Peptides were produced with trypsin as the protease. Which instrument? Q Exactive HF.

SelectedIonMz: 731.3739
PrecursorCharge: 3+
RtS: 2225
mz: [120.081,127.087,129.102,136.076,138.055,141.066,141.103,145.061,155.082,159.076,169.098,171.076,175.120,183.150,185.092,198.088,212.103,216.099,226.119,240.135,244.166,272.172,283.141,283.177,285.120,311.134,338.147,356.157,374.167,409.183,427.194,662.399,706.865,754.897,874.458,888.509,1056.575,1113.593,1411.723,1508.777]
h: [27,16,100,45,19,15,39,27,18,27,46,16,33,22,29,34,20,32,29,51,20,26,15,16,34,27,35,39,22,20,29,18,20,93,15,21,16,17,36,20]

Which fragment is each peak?
y1	175.120
y2	272.172
y5	662.399
y7	888.509
y9	1056.575
y10	1113.593
y13	1411.723
y14	1508.777
y14^2+	754.897
y17^2+	874.458
b2	145.061
b3	216.099
b5	374.167
b3-18	198.088
b4-18	285.120
b5-18	356.157
b6-18	427.194
int. GP-28	127.087
int. AS-18	141.066
int. AP-28	141.103
int. GP	155.082
int. AS	159.076
int. AP	169.098
int. PS	185.092
int. GPA	226.119
int. AAP	240.135
Y immonium	136.076

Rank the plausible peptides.
- SGASAAPAAPPSNGPAPEKYVPR (99%)

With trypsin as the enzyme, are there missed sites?
missed=1; after K19.

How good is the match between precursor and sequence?
The calculated m/z comes out at 731.3747, for an error of -1.1 ppm.